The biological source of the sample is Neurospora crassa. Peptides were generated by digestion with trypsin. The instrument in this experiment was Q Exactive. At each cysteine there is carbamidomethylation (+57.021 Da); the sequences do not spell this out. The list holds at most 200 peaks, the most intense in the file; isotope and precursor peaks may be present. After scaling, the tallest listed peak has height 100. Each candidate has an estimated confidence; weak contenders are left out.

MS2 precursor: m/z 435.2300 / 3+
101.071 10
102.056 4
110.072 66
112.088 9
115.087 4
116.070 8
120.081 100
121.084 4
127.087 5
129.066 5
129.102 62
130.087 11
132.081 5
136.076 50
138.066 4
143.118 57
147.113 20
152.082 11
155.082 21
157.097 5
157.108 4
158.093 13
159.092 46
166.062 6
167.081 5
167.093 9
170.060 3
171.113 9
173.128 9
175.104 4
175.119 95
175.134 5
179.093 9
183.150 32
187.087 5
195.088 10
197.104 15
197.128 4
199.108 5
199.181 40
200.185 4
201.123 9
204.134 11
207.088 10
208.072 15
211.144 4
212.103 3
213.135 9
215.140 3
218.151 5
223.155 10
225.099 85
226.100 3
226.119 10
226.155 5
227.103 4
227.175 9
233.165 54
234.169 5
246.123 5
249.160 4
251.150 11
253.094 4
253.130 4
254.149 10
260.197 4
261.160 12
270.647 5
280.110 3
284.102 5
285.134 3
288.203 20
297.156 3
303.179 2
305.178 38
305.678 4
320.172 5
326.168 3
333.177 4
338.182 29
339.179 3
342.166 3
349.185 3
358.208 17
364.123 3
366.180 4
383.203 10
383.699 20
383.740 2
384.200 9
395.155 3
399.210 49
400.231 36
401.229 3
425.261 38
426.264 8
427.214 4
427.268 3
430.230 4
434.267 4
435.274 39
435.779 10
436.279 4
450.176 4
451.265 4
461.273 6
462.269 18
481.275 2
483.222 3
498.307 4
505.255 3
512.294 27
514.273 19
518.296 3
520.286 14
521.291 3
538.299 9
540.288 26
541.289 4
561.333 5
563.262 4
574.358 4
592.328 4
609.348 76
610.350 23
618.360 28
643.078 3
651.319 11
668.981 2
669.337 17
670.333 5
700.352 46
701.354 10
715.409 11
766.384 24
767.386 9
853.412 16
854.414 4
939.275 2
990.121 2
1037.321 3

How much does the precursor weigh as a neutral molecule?
Computed: 1302.668 Da. Method: (m/z − 1.00728) × 3.

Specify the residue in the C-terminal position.
Arginine, i.e. R.

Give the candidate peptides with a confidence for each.
SHLLSPEDHLR (0.99)

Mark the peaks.
102.056 (imm E); 110.072 (imm H); 112.088 (imm R-NH3); 157.108 (y1-H2O); 158.093 (y1-NH3); 175.119 (y1); 197.104 (a2); 207.088 (b2-H2O); 213.135 (y3 2+); 225.099 (b2); 226.100 (b2 isotope); 270.647 (y4 2+); 288.203 (y2); 320.172 (b3-H2O); 326.168 (y5-H2O 2+); 338.182 (b3); 366.180 (internal DHL); 383.699 (y6 2+); 384.200 (y6 2+ isotope); 425.261 (y3); 426.264 (y3 isotope); 427.214 (y7 2+); 427.268 (y3 2nd isotope); 451.265 (b4); 520.286 (b5-H2O); 521.291 (b5-H2O isotope); 538.299 (b5); 540.288 (y4); 541.289 (y4 isotope); 651.319 (y5-H2O); 669.337 (y5); 766.384 (y6); 767.386 (y6 isotope); 853.412 (y7); 854.414 (y7 isotope)